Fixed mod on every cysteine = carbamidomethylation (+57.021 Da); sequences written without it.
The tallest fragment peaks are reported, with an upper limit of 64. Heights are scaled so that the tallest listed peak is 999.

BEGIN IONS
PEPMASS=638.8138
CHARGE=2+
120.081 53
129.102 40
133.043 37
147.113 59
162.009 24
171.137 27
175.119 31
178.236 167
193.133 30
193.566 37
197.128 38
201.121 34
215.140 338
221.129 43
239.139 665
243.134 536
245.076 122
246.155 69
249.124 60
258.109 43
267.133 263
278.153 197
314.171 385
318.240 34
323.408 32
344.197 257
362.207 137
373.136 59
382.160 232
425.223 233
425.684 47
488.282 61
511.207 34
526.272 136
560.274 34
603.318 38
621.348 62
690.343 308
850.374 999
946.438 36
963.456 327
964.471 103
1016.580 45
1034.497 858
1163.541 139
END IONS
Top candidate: IEALCSDLEAR, 99%
Modifications: only the fixed ones | Chemical formula: C52H89N15O20S | Monoisotopic mass: 1275.6129 Da | Observed mass: 1275.613 Da
Fragment matches:
- imm(C(cam)), 133.04
- y1, 175.12
- a2, 215.14
- b2, 243.13
- y2, 246.16
- b3, 314.17
- y4, 488.28
- y5, 603.32
- y6, 690.34
- y7, 850.37
- y8-NH3, 946.44
- y8, 963.46
- y9, 1034.50
- y10, 1163.54

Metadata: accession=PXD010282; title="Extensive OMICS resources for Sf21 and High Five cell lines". Organisms in this study: Spodoptera frugiperda and Trichoplusia ni. Recorded for this sample: strain: High Five; material: cells; extract: tryptic peptides, high pH reversed-phase prefractionated; method: MaxQuant Andromeda peak list, HCD FTMS. Peptides were generated by digestion with trypsin. Fragments with a clear isotope pattern were recalculated as singly charged ions.